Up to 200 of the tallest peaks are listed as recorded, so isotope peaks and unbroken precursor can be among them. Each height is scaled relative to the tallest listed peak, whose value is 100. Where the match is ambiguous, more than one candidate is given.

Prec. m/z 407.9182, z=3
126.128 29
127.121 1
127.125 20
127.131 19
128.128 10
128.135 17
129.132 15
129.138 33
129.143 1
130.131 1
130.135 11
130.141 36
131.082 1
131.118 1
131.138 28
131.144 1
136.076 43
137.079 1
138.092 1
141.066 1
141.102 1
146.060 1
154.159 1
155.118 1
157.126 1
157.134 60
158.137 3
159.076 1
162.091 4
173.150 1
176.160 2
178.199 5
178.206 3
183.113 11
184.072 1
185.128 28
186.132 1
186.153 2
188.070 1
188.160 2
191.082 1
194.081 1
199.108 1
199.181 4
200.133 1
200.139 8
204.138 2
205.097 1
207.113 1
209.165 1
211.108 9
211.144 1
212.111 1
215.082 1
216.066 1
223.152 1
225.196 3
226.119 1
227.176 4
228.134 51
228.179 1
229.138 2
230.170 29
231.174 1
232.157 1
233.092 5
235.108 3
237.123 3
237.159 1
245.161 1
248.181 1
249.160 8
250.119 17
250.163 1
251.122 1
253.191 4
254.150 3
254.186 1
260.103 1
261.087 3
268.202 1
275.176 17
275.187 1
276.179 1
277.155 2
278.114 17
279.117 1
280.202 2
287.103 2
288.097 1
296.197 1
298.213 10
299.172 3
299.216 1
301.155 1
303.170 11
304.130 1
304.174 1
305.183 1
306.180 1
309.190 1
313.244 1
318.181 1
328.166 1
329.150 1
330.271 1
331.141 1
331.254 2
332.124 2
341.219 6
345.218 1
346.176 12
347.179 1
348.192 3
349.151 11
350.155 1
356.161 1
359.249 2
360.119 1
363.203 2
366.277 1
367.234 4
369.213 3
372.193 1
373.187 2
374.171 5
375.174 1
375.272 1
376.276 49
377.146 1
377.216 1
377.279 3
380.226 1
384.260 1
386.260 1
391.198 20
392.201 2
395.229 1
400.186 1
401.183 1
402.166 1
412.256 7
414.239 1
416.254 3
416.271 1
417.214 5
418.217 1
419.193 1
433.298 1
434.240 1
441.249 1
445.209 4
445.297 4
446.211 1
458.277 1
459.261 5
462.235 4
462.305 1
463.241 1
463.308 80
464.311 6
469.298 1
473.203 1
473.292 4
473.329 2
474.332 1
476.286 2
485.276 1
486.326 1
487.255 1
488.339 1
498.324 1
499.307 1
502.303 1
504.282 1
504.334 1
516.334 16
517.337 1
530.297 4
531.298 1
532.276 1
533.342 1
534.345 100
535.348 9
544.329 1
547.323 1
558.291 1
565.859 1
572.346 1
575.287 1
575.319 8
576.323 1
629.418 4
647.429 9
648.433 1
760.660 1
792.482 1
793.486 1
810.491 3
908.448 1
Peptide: AILNYIASK(+229.16), 99%
Modified residues: a TMT 6/10/11-plex tag on K9
Elemental formula: C54[13C]4H97N12[15N]O15
Explained intensity: 79%
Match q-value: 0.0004
Protein match: Glutathione S-transferase A3 (Gsta3, P30115)
Protein positions: 70-78
Order not fixed by the main ion series: A1-I2
Labelled peaks: y1+ (376.276), y2+ (463.308), y2++ (232.157), y3+ (534.345), y4+ (647.429), y5+ (810.491), b2+ (185.128), b3+ (298.213), b4+ (412.256), b5+ (575.319), y1-NH3+ (359.249), y2-H2O+ (445.297), y2-H2O++ (223.152), y3-H2O+ (516.334), y4-H2O+ (629.418), y5-H2O+ (792.482), b3-H2O+ (280.202), b4-NH3+ (395.229), b5-NH3+ (558.291), a2+ (157.134), a4+ (384.260), a5+ (547.323), int(AS-CO) (131.082), int(AS-H2O) (141.066), int(AS) (159.076), int(IL-CO) (199.181), int(LN-CO) (200.139), int(IL) (227.176), int(LN) (228.134), int(YI-CO) (249.160), int(NY-CO) (250.119), int(YI) (277.155), int(NY) (278.114), int(ILN) (341.219), int(YIA) (348.192), int(LNY) (391.198), int(NYIA) (462.235), int(ILNY) (504.282), Imm-Y (136.076), intact tag (230.170), tag reporter (126.128), tag reporter (127.121), tag reporter (127.125), tag reporter (127.131), tag reporter (128.128), tag reporter (128.135), tag reporter (129.132), tag reporter (129.138), tag reporter (129.143), tag reporter (130.131), tag reporter (130.135), tag reporter (130.141), tag reporter (131.138), tag reporter (131.144), Imm-Y isotope (137.079), a2+ isotope (158.137), b2+ isotope (186.132), int(IL) isotope (228.179), int(LN) isotope (229.138), intact tag isotope (231.174), int(YI-CO) isotope (250.163), int(NY-CO) isotope (251.122), int(NY) isotope (279.117), b3+ isotope (299.216), y1+ isotope (377.279), int(LNY) isotope (392.201), int(NYIA) isotope (463.241), y2+ isotope (464.311), y3-H2O+ isotope (517.337), y3+ isotope (535.348), b5+ isotope (576.323), y4+ isotope (648.433), y5-H2O+ isotope (793.486)

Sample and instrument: Sample from Mus musculus. Sample conditions: run type: fraction series; material: liver; genotype: Hlcs floxed; time: 24 h fasted; tmt mix: eGFP-injected control and iCre-injected Hlcs liver knockout; fraction: 8. The proteins underwent trypsin digestion. The measurements used Orbitrap Fusion Lumos as the mass spectrometer and HCD for fragmentation.